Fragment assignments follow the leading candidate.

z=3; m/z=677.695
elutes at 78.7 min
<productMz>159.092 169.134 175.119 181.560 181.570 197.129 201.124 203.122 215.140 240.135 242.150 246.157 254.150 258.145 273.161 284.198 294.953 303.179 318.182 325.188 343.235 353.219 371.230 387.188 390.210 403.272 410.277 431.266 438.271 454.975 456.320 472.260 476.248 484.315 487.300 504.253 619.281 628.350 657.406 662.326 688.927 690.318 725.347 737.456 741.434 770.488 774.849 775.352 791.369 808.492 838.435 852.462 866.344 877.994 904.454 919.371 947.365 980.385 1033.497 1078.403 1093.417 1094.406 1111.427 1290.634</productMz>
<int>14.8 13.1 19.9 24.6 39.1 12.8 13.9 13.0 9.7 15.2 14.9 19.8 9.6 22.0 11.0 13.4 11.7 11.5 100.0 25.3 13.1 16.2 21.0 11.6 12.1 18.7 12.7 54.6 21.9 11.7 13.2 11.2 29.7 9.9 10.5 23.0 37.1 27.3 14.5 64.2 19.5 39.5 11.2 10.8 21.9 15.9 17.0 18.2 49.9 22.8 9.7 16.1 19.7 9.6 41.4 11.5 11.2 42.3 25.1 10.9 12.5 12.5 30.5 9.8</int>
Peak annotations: 175.119: y1 +R | 246.157: y2 +A | 476.248: y4 +TE | 662.326: y5 +W | 791.369: y6 +E | 904.454: y7 +L | 1033.497: y8 +E | 1290.634: y10 +SK(+42.01) | 472.260: b4 | 628.350: b6 +GV | 741.434: b7 +I | 203.122: a2 | 353.219: int ISK(+42.01)-18 | 371.230: int ISK(+42.01) | 387.188: int SK(+42.01)E | 159.092: immonium W
Match: MVAK(+42.01)GVISK(+42.01)ELEWTEAR - fairly high, 85%
Mods: acetylation on K4 and acetylation on K9 | Elemental formula: C90H147N23O28S | Calculated mass: 2030.0507 Da | Backbone bonds with an ion: 10 of 16 | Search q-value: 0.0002 | Protein: Acetyl-CoA carboxylase (ACC1, Q00955) | Location: 2103-2119 | Taxon: Saccharomyces cerevisiae | Order taken from the database: M1-K4, G5-V6, S8-K9, T14-E15

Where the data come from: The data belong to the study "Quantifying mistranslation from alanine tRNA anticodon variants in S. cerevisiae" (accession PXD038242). The sample was sourced from Saccharomyces cerevisiae. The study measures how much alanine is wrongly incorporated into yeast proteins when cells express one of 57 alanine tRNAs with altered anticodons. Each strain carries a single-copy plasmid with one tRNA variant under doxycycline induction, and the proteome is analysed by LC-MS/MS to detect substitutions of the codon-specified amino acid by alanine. Sample conditions: material: cells; medium: medium lacking leucine and uracil. Cleaved with trypsin. These are HCD spectra acquired on Orbitrap Eclipse.